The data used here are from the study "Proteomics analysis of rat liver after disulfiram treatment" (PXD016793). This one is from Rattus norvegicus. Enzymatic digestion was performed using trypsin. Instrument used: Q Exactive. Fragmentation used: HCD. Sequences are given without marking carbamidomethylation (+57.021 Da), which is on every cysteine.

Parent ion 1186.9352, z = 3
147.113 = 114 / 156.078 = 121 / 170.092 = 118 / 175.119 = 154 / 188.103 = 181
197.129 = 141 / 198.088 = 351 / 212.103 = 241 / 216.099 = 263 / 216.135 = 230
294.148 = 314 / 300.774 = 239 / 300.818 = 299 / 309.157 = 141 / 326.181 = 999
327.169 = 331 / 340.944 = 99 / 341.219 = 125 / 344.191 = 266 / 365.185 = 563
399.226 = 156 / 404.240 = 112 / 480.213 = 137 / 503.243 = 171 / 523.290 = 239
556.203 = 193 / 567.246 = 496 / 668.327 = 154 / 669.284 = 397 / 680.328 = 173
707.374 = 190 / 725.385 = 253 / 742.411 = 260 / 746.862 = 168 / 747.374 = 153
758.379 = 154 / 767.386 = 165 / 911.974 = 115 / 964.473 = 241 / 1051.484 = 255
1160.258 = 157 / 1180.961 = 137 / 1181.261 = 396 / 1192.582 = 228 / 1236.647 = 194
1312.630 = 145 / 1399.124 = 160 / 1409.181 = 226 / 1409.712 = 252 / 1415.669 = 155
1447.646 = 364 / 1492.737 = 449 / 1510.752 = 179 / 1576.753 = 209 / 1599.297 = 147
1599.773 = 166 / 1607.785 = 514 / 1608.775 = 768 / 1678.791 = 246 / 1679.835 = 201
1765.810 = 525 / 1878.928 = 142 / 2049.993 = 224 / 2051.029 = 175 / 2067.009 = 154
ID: QSKPVTTPEEIAQVATISAN[+0.9840]GDKDIGNIISDAM[+15.9949]K (prob. 98%)
PTMs: deamidation on N20 and oxidation on M33 | Formula: C150H252N40O57S | Monoisotopic mass: 3557.7771 Da | Precursor error: +1.9 ppm | Matched intensity: 67% | Bonds covered: 18 of 33 | Measured neutral mass: 3557.784 Da
Explained peaks: 326.18 b3-H2O; 1608.78 y15 isotope; 365.19 y3; 1765.81 y17; 1607.79 y15; 567.25 y5; 1492.74 y14; 1181.26 precursor-NH3 3+; 198.09 b2-H2O; 327.17 b3-NH3; 294.15 y2; 344.19 b3; 216.10 b2; 742.41 b7; 725.39 b7-NH3; 1409.71 b13; 1678.79 y16; 964.47 y9; 523.29 b5-NH3; 216.14 internal SK; 1192.58 y11; 1409.18 y27 2+; 2049.99 b20-NH3; 188.10 a2; 2051.03 y20; 680.33 y6; 503.24 y5-CH4SO; 746.86 y14 2+; 1599.77 y31-NH3 2+; 399.23 internal PVTT; 668.33 internal PEEIAQ; 1599.30 y31-H2O 2+; 1878.93 y18; 197.13 internal PV; 480.21 y4; 341.22 internal NII; 147.11 y1